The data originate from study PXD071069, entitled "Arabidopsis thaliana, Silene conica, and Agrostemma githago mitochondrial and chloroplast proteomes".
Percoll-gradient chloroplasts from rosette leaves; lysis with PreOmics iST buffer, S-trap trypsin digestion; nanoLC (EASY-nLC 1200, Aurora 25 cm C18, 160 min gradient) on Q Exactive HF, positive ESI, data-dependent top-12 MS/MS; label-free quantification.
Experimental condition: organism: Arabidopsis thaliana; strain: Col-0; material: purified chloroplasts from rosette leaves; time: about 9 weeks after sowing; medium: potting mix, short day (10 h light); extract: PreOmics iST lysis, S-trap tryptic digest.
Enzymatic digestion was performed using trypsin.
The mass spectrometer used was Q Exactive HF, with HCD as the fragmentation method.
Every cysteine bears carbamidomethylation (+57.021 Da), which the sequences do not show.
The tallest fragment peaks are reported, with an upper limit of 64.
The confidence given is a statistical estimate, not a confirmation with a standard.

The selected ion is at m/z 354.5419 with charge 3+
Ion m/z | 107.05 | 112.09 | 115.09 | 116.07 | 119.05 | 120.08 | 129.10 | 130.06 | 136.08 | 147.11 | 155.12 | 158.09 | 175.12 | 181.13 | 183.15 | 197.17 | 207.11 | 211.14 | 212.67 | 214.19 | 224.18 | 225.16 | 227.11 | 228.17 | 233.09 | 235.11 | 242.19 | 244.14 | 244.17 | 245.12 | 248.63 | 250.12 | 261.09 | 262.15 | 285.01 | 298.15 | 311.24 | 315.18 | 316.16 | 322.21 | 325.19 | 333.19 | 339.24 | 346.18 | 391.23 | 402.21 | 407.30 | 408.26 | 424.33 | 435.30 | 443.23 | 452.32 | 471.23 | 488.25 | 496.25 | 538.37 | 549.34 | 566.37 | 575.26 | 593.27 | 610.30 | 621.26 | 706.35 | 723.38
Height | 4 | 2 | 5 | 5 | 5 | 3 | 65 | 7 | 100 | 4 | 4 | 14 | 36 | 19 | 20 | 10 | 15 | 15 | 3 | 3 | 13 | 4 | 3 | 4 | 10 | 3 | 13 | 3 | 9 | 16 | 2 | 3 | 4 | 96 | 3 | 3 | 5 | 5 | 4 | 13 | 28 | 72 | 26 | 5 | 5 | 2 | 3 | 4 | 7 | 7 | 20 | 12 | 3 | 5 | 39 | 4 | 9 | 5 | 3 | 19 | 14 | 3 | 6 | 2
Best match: KIPLNYASR
Match probability: 99%
Lower-ranked matches: nothing close
PTMs: none; Formula: C48H80N14O13; Calculated mass: 1060.6029 Da; Precursor error: +0.9 ppm; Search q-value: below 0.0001; Residues whose order the peaks leave open: K1-I2
Interpreted peaks:
175.12 → y1
262.15 → y2
333.19 → y3
496.25 → y4
248.63 → y4^2
610.30 → y5
723.38 → y6
242.19 → b2
339.24 → b3
452.32 → b4
566.37 → b5
158.09 → y1-NH3
244.14 → y2-H2O
245.12 → y2-NH3
315.18 → y3-H2O
316.16 → y3-NH3
593.27 → y5-NH3
706.35 → y6-NH3
402.21 → y7-NH3^2
224.18 → b2-H2O
225.16 → b2-NH3
322.21 → b3-NH3
435.30 → b4-NH3
549.34 → b5-NH3
214.19 → a2
311.24 → a3
424.33 → a4
538.37 → a5
183.15 → internal-IP-CO
207.11 → internal-YA-CO
211.14 → internal-IP
235.11 → internal-YA
325.19 → internal-PLN
488.25 → internal-PLNY
112.09 → imm R-NH3
136.08 → imm Y